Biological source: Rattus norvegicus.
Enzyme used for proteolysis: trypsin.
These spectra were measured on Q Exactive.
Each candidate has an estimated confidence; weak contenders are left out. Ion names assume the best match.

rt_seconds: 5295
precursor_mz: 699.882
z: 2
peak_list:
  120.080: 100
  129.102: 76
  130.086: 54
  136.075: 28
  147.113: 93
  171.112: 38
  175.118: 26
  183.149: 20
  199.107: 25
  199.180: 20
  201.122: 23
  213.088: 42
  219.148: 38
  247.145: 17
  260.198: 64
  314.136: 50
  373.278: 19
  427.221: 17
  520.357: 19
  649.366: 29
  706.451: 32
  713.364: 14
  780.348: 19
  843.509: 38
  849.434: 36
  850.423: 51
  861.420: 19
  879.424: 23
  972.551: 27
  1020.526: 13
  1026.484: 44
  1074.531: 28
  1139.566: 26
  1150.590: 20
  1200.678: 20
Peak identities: y1 = 147.113; y2 = 260.198; y3 = 373.278; y4 = 520.357; y6 = 706.451; y7 = 843.509; y8 = 972.551; y10 = 1200.678; y11++ = 649.366; b2 = 199.107; b3 = 314.136; b4 = 427.221; b7 = 780.348; b8 = 879.424; b9 = 1026.484; b10 = 1139.566; y1-H2O = 129.102; y1-NH3 = 130.086; b8-H2O = 861.420; a2 = 171.112; int(PD) = 213.088; int(VF-CO) = 219.148; int(VF) = 247.145; imm(F) = 120.080
Top hit: TPDLEHSVFLLK [very high]
Mods: none; Bond coverage: 11 of 11; Measured neutral mass: 1397.749 Da; Order taken from the database: none